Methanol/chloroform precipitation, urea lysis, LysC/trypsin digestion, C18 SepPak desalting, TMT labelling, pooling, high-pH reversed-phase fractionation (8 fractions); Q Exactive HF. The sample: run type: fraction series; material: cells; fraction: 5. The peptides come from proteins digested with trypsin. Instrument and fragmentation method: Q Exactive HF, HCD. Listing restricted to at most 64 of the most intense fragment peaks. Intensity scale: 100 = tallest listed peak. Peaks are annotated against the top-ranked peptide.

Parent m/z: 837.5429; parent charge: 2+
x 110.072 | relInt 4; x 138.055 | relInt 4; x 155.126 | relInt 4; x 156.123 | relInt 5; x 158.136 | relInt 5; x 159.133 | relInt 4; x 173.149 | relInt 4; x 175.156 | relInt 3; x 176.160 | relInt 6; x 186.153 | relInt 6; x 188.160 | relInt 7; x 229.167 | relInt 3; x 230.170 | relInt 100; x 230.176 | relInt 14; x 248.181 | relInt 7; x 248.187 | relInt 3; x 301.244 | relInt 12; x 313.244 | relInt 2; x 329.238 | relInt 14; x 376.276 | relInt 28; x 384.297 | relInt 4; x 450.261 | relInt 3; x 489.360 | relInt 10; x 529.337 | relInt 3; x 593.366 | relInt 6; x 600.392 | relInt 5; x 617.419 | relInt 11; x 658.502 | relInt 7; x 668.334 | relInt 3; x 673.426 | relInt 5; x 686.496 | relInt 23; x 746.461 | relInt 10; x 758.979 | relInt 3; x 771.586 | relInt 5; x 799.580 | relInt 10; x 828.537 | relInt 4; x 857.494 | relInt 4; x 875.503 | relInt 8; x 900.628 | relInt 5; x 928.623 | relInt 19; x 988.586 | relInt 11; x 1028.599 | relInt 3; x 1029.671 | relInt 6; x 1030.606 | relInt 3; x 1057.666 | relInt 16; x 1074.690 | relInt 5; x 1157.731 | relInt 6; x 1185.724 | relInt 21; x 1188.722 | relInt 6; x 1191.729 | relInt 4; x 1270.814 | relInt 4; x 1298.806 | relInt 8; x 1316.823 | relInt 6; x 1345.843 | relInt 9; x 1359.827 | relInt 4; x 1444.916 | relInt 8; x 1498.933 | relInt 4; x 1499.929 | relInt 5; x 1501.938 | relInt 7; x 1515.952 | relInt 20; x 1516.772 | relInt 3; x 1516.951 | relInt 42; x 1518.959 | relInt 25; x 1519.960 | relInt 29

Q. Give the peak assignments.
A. 376.28 = y1 +K(tmt) | 489.36 = y2 +L | 617.42 = y3 +Q | 746.46 = y4 +E | 875.50 = y5 +E | 988.59 = y6 +L | 1345.84 = y7 +K(tmt) | 673.43 = y7^2+ | 329.24 = b1 +(tmt)-V | 686.50 = b2 +K(tmt) | 799.58 = b3 +L | 928.62 = b4 +E | 1057.67 = b5 +E | 529.34 = b5^2+ | 1185.72 = b6 +Q | 593.37 = b6^2+ | 1298.81 = b7 +L | 600.39 = y3-NH3 | 857.49 = y5-H2O | 301.24 = a1 | 658.50 = a2 | 771.59 = a3 | 900.63 = a4 | 1029.67 = a5 | 1157.73 = a6 | 1270.81 = a7 | 828.54 = parent-H2O^2+ | 230.17 = tag ion

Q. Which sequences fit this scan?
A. (tmt)-VK(tmt)LEEQLK(tmt)
ID confidence: 99%
Next best: none close

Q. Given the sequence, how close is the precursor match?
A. The calculated m/z comes out at 837.5421, for an error of +1.0 ppm.